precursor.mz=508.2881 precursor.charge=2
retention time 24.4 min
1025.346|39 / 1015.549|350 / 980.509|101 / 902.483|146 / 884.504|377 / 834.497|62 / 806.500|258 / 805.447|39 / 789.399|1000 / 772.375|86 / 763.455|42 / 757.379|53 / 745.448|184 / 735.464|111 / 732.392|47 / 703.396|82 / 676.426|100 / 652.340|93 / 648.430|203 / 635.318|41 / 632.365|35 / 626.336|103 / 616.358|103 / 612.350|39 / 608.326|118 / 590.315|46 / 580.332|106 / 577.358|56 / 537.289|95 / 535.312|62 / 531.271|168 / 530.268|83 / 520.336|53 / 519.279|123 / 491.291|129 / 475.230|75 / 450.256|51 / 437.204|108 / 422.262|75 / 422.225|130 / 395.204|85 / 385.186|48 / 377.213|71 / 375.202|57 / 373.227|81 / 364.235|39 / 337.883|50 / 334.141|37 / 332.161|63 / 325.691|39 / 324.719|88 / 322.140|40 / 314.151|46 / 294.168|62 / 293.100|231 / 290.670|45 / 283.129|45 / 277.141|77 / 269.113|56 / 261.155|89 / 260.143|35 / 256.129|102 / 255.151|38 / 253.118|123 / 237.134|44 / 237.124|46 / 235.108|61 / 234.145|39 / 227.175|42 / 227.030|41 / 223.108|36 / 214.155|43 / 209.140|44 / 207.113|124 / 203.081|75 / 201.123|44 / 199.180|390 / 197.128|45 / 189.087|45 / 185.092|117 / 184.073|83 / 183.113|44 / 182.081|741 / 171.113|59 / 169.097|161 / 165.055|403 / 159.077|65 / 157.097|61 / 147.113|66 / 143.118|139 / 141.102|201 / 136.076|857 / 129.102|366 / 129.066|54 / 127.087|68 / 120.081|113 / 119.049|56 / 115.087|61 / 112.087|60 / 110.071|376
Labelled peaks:
182.081 y1
253.118 y2
652.340 y6
789.399 y7
395.204 y7(2+)
902.483 y8
227.175 b2
364.235 b3
520.336 b4
577.358 b5
676.426 b6
763.455 b7
834.497 b8
235.108 y2-H2O
322.140 y3-H2O
635.318 y6-NH3
772.375 y7-NH3
745.448 b7-H2O
373.227 b7-H2O(2+)
199.180 a2
648.430 a6
735.464 a7
806.500 a8
450.256 internal-HRGV
110.071 Imm-H
112.087 Imm-R-NH3
136.076 Imm-Y
ID: LIHRGVSAY (0.99)
Modifications: none
Error: +0.6 ppm
Residues the ladder does not order: none

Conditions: The sample derives from Homo sapiens. Recorded for this sample: material: lung tumor tissue; clinical group: non-small cell lung carcinoma; extract: MHC class I immunoprecipitation (W6/32), eluted peptides. Prep note: protease digestion skipped. Acquisition instrument: orbitrap.